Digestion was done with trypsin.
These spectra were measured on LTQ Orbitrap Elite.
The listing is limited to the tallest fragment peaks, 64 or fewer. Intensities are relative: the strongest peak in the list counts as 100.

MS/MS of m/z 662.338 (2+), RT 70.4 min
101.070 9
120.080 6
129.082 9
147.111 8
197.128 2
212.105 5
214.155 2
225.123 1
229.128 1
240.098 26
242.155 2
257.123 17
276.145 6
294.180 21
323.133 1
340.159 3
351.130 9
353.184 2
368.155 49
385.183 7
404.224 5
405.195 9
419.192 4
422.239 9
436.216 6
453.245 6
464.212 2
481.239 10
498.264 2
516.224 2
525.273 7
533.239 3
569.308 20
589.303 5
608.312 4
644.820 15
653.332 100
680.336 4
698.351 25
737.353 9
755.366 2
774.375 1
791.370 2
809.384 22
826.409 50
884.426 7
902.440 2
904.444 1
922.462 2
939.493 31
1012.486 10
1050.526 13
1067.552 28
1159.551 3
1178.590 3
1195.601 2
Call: QQQIQEFQFK
Chance of being right: 0.99
Modifications: none
Calculated mass: 1322.6619 Da
Matched intensity: 85%
Bond coverage: 9 of 9
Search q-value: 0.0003
Source protein: Uncharacterized protein (POCTA_138.1.T0390304, A0A8S1U806)
Location: 1117-1126
Neutral mass: 1322.661 Da
Peak identities: [(101.070, "a1"), (120.080, "immonium F"), (147.111, "y1"), (229.128, "a2"), (240.098, "b2-NH3"), (257.123, "b2"), (294.180, "y2"), (368.155, "b3-NH3"), (385.183, "b3"), (405.195, "y6-NH3++"), (422.239, "y3"), (481.239, "b4-NH3"), (498.264, "b4"), (525.273, "y8-H2O++"), (533.239, "int. QEFQ"), (569.308, "y4"), (589.303, "y9-H2O++"), (608.312, "b5-H2O"), (653.332, "parent-H2O++"), (680.336, "y5-H2O"), (698.351, "y5"), (737.353, "b6-H2O"), (755.366, "b6"), (809.384, "y6-NH3"), (826.409, "y6"), (884.426, "b7-H2O"), (902.440, "b7"), (922.462, "y7-NH3"), (939.493, "y7"), (1012.486, "b8-H2O"), (1050.526, "y8-NH3"), (1067.552, "y8"), (1159.551, "b9-H2O"), (1178.590, "y9-NH3"), (1195.601, "y9")]